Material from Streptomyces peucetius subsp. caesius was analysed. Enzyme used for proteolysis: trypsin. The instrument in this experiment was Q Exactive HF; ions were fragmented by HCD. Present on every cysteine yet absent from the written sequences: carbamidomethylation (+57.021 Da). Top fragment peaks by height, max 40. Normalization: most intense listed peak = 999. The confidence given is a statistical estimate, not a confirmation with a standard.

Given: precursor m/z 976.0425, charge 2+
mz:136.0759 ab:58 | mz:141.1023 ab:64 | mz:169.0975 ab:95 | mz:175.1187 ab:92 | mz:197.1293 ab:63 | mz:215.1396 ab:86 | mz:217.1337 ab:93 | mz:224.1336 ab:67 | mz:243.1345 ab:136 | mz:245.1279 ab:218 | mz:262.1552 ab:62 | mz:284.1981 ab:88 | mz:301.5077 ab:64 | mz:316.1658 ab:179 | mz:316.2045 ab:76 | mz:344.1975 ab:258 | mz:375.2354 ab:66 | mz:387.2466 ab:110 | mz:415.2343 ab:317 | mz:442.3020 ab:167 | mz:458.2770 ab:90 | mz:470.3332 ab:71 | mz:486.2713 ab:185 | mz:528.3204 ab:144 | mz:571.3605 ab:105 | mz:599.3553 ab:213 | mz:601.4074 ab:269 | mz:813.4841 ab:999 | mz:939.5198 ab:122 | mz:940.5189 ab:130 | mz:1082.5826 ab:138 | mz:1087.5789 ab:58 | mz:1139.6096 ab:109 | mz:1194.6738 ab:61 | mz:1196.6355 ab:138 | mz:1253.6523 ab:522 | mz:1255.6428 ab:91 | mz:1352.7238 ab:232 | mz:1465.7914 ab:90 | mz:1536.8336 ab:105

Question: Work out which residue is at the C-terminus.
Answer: Arginine, written R.

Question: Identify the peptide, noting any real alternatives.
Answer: APFVALVGGGPGDPDLITVR (prob. 99%)

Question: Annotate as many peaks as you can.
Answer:
y_1+	175.12
y_3+	375.24
y_5+	601.41
y_7+	813.48
y_10+	1082.58
y_11+	1139.61
y_12+	1196.64
y_13+	1253.65
y_14+	1352.72
y_15+	1465.79
y_16+	1536.83
y_19++	940.52
b_2+	169.10
b_3+	316.17
b_4+	415.23
b_5+	486.27
b_6+	599.36
a_2+	141.10
a_5+	458.28
a_6+	571.36
IT-H2O internal	197.13
IT internal	215.14
PF-CO internal	217.13
PF internal	245.13
VAL internal	284.20
PFV internal	344.20
PFVAL internal	528.32

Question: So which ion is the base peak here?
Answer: mz=813.4841; ion=y_7+; description=the last 7 residues (PDLITVR), charge 1+

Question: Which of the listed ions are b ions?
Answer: b2, b3, b4, b5 and b6.

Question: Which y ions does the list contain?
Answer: y1, y3, y5, y7, y10, y11, y12, y13, y14, y15, y16 and y19.